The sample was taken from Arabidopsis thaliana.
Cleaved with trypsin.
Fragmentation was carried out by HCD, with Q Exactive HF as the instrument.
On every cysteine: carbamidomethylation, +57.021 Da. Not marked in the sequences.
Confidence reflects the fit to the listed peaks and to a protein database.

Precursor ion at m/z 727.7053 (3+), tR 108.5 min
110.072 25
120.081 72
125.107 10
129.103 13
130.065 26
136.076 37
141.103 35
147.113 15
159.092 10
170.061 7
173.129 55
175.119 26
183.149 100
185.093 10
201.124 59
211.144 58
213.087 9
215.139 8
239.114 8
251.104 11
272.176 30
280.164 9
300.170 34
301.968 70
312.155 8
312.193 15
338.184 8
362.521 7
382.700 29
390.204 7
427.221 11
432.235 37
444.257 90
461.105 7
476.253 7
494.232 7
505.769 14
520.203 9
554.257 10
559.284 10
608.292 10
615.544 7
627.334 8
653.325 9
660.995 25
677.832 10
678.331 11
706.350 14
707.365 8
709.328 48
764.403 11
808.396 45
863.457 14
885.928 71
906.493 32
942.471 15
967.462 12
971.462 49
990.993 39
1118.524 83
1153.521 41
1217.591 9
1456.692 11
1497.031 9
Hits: {"LSPLTDVTHVFYVTW(diox)TNR": 0.85}
Modifications: dioxidation on W15
Formula: C100H149N25O30
Calculated mass: 2180.0902 Da
Backbone bonds with an ion: 11 of 17
Observed mass: 2180.094 Da
Labelled peaks:
183.149: int. PL-CO
1118.524: y8
120.081: imm(F)
885.928: y14++
201.124: b2
211.144: int. PL
173.129: a2
971.462: y7
709.328: y5
808.396: y6
990.993: y16++
136.076: imm(Y)
175.119: y1
660.995: y16+++
110.072: imm(H)
942.471: y15++
312.193: int. PLT
678.331: y10++ iso1
427.221: int. PLTD
677.832: y10++
159.092: imm(W)
185.093: int. SP
280.164: b3-H2O
1217.591: y9
338.184: int. VTH
215.139: int. LT
239.114: int. TH
627.334: b6